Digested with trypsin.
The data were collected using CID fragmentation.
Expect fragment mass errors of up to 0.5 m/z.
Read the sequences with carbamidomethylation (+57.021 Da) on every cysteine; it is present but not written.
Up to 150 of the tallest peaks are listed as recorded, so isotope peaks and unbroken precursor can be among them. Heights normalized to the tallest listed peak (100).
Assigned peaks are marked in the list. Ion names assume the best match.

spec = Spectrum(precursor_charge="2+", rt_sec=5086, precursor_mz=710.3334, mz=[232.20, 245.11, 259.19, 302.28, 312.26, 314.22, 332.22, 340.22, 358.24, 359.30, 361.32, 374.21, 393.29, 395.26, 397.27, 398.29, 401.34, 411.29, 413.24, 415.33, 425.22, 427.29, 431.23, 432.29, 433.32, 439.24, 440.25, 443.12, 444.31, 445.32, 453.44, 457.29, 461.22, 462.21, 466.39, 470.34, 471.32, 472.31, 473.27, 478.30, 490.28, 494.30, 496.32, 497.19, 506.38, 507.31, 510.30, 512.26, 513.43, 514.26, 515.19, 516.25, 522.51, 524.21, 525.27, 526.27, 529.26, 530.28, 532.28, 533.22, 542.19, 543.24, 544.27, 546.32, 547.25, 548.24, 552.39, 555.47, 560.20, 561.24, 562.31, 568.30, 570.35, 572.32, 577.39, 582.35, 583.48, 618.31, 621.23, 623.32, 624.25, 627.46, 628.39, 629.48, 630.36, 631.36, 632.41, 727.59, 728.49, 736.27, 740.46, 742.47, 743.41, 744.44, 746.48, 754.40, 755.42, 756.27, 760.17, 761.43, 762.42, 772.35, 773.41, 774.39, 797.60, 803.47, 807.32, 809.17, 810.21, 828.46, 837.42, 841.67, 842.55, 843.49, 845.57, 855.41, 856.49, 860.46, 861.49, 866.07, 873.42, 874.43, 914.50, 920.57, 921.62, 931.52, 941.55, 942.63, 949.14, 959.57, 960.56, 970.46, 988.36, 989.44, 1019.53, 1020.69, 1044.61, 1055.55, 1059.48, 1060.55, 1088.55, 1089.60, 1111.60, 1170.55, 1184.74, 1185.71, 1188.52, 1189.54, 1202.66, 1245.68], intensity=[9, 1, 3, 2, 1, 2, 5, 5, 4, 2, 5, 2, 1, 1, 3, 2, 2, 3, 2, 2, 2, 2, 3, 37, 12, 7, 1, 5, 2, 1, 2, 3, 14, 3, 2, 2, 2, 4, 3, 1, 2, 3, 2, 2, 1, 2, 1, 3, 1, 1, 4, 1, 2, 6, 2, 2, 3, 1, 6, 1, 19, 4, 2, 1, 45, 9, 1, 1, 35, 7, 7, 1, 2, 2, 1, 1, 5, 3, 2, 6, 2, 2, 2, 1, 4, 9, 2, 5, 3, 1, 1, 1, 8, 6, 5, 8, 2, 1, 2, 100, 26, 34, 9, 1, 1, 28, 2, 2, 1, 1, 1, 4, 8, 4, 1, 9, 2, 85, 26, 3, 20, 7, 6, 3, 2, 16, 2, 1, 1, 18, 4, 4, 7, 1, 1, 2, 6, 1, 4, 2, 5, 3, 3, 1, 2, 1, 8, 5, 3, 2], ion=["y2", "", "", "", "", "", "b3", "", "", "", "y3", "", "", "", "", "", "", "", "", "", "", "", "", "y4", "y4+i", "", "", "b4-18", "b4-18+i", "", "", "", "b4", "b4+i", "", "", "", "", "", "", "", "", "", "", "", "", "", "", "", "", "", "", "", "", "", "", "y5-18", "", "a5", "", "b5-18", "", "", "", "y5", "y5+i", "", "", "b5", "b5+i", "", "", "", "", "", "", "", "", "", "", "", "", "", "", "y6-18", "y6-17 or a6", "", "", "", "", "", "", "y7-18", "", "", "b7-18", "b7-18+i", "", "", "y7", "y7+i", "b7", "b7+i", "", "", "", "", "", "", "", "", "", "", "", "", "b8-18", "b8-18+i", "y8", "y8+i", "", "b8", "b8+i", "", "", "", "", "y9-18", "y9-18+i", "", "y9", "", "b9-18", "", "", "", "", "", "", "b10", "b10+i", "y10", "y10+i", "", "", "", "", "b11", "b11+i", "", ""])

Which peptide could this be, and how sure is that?
SDEEVVLTDAEGR, probability 99%

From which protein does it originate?
Uncharacterized protein (B9G79_08680, A0A1Z3N870, Bdellovibrio bacteriovorus), residues 171 to 183.

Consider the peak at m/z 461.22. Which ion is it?
m/z 461.22 is identified as b4, representing the first 4 residues (SDEE), charge 1+.

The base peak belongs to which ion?
You are looking at y7 at m/z 761.43, which corresponds to the last 7 residues (LTDAEGR), charge 1+.

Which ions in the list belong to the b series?
b3, b4, b5, b7, b8, b10 and b11.